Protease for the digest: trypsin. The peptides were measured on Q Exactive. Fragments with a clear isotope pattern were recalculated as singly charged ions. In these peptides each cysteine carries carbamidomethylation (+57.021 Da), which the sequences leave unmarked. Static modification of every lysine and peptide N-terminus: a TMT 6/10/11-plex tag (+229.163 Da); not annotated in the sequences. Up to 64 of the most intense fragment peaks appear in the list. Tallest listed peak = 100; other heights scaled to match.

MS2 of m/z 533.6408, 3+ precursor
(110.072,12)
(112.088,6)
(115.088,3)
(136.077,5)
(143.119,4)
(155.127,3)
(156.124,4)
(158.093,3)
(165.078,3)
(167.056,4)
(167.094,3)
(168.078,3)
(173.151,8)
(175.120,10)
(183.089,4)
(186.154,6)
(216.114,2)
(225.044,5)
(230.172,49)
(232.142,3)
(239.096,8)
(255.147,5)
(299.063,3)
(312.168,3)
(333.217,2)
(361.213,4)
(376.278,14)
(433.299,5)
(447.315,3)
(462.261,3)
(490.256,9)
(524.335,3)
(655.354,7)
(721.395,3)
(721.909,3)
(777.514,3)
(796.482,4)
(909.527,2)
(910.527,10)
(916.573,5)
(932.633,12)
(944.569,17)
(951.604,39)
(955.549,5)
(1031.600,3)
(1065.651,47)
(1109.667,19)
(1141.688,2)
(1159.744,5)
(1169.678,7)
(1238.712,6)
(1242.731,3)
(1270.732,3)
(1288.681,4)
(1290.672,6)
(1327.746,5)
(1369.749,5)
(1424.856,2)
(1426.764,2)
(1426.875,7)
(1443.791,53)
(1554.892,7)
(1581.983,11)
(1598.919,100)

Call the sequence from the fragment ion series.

For the precursor at m/z 533.6408 in charge state 3+, the neutral mass is 1597.901 Da.

y ions in order from the C-terminus, measured from water plus a proton (19.018):
y1 175.120: +156.102 = R
y? 655.354: +480.234 = a gap that this step does not resolve
y? 1109.667: +454.313 = a gap that could be K(+229.16) + P
y? 1238.712: +129.045 = E
The gap from the last y ion to the whole peptide (MH+) is 360.20, which corresponds to M with the terminal +229.16

Series: b; read from: N-terminus; start: a proton (1.007):
b1 361.213: +360.206 = M with the terminal +229.16
b2 490.256: +129.043 = E
b4 944.569: +454.313 = a gap that could be K(+229.16) + P
b6 1169.678: +225.109 = a gap that could be P + Q
b7 1270.732: +101.054 = T
b8 1327.746: +57.014 = G
From the last b ion to the whole peptide (MH+, less water): 253.15 = a gap that could be P + R

Joining the ladders at b 1327.746 and y 175.120: 97.05 = P

Putting the steps together: ME{454.313}{225.109}TGPR. This is not a full sequence.

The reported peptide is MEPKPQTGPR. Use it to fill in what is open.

454.313 = PK(+229.16) (calculated 454.311)
225.109 = PQ (calculated 225.111)
The whole peptide comes to 1597.902 Da, against 1597.901 measured.

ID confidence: 99%
Assigned peaks:
* 175.120 = y1
* 655.354 = y6
* 1109.667 = y8
* 1238.712 = y9
* 361.213 = b1
* 490.256 = b2
* 944.569 = b4
* 1169.678 = b6
* 1270.732 = b7
* 1327.746 = b8
* 158.093 = y1-NH3
* 255.147 = y2-NH3
* 312.168 = y3-NH3
* 333.217 = a1
* 462.261 = a2
* 916.573 = a4
* 1141.688 = a6
* 1242.731 = a7
* 1598.919 = p
* 112.088 = imm R-NH3
* 230.172 = tag ion